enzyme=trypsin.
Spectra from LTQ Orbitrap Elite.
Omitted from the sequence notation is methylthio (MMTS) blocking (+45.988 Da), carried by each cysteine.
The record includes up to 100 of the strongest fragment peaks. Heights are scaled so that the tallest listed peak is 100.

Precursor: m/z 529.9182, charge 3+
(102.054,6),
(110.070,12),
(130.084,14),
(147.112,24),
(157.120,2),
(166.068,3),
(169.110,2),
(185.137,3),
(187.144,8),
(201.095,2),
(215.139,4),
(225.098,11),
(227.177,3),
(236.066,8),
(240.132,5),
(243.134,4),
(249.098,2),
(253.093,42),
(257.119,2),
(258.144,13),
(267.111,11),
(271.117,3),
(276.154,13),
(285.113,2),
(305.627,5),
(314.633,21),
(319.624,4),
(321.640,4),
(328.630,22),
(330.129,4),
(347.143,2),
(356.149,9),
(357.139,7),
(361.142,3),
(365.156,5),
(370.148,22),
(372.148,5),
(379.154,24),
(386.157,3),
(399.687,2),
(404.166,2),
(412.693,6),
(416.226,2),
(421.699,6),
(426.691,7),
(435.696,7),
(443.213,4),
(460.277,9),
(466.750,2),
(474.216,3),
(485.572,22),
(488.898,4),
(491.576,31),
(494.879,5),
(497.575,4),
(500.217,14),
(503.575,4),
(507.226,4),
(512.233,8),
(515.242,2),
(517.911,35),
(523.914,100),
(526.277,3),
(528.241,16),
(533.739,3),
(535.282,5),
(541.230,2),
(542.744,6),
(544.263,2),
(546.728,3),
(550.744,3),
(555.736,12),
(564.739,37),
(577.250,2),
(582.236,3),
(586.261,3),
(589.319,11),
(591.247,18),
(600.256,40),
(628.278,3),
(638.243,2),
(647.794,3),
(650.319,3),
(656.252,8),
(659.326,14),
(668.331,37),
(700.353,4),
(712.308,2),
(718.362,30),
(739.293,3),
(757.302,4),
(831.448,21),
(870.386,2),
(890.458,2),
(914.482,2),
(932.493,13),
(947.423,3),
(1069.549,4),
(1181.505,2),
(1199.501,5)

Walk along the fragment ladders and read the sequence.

Neutral precursor mass: 1586.733 Da, from m/z 529.9182 at charge 3+.

y series (read from the C-terminus; start 19.018, water plus a proton):
y1 147.112: +128.094 = K
y2 276.154: +129.042 = E
y4 460.277: +184.123 = a gap, perhaps A + L/I
y5 589.319: +129.042 = E
y6 718.362: +129.043 = E
y7 831.448: +113.086 = L/I
y8 932.493: +101.045 = T
y9 1069.549: +137.056 = H
Step from the last y ion to MH+: 518.19 = an unresolved gap

b ladder as read from the N-terminus, with a proton (1.007) as the base:
b2 253.093: +252.086 = a gap, perhaps D + H
b? 656.252: +403.159 = an unresolved gap
b? 757.302: +101.050 = T
b? 870.386: +113.084 = L/I
b? 1199.501: +329.115 = an unresolved gap
Gap between the last b ion and the whole peptide (MH+, less water): 370.23 = an unresolved gap

b 253.093 plus y 1069.549 differs from the neutral mass plus two protons by 266.11 = a gap, perhaps E + H
b 1199.501 plus y 460.277 differs from the neutral mass plus two protons by 71.03 = A
b 1199.501 plus y 276.154 differs from the neutral mass plus two protons by 113.09 = L/I

What the steps support is [252.086 Da][266.11 Da]HTLEEALEK; they leave the rest open. Read L as L or I.

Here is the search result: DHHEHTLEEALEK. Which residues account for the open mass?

252.086 Da is DH, whose residues add up to 252.086.
266.11 Da is HE, whose residues add up to 266.102.
The peptide's calculated mass is 1586.732 Da.

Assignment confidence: high, 99%
Peak annotations: [(147.112, "y1"), (276.154, "y2"), (460.277, "y4"), (589.319, "y5"), (718.362, "y6"), (831.448, "y7"), (416.226, "y7(2+)"), (932.493, "y8"), (466.750, "y8(2+)"), (1069.549, "y9"), (535.282, "y9(2+)"), (668.331, "y11(2+)"), (491.576, "y12(3+)"), (253.093, "b2"), (656.252, "b5"), (328.630, "b5(2+)"), (757.302, "b6"), (379.154, "b6(2+)"), (870.386, "b7"), (435.696, "b7(2+)"), (500.217, "b8(2+)"), (564.739, "b9(2+)"), (1199.501, "b10"), (600.256, "b10(2+)"), (130.084, "y1-17"), (258.144, "y2-18"), (700.353, "y6-18"), (914.482, "y8-18"), (526.277, "y9-18(2+)"), (659.326, "y11-18(2+)"), (638.243, "b5-18"), (319.624, "b5-18(2+)"), (739.293, "b6-18"), (370.148, "b6-18(2+)"), (426.691, "b7-18(2+)"), (555.736, "b9-18(2+)"), (1181.505, "b10-18"), (591.247, "b10-18(2+)"), (647.794, "b11-18(2+)"), (712.308, "b12-18(2+)"), (225.098, "a2"), (523.914, "p-18(3+)"), (187.144, "internal-TL-28"), (215.139, "internal-TL"), (243.134, "internal-LE"), (249.098, "internal-HE-18"), (267.111, "internal-HE"), (330.129, "internal-EEA"), (386.157, "internal-HHE-18"), (404.166, "internal-HHE"), (443.213, "internal-LEEA"), (541.230, "internal-HHEH"), (102.054, "imm. E"), (110.070, "imm. H")]